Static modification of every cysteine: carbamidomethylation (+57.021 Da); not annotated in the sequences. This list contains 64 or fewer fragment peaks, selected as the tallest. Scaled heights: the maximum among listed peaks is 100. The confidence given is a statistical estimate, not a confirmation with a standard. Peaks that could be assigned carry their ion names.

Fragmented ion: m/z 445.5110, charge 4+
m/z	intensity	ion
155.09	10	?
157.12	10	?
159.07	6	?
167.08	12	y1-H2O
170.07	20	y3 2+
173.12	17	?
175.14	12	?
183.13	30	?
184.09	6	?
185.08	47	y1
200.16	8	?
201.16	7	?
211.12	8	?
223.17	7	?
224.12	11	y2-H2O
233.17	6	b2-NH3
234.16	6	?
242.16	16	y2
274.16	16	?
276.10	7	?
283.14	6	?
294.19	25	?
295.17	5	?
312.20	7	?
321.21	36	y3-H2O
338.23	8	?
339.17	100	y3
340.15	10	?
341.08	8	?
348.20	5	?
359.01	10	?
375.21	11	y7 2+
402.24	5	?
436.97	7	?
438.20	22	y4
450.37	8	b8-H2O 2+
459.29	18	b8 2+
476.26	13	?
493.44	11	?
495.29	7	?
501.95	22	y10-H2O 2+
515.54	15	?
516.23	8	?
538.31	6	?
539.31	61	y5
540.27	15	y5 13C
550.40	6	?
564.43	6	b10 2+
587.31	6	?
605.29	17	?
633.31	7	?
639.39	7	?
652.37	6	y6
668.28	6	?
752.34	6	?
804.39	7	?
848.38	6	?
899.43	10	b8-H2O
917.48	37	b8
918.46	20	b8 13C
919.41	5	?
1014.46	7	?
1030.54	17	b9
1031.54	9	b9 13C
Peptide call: IK(+8)K(+8)EEDSAIPITVPGR(+10) [firm]
Modifications: a heavy SILAC label on K2, a heavy SILAC label on K3 and a heavy SILAC label on R16
Elemental formula: C59[13C]18H133N13[15N]8O25
Share of listed intensity explained: 57%
Protein match: AT-rich interactive domain-containing protein 3A (ARID3A, Q99856)
Residues: 397-412
Species: Homo sapiens
Residues whose order the peaks leave open: I1-A8

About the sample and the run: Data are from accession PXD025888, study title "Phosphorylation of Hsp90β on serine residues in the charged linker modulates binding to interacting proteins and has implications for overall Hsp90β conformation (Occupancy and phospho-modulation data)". The sample is from Homo sapiens. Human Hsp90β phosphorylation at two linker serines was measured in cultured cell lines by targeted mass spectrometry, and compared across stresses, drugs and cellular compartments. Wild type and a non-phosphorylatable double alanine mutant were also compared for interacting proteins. Analysis was carried out on Orbitrap Fusion. Low-resolution MS/MS; allow 0.5 m/z on fragment masses.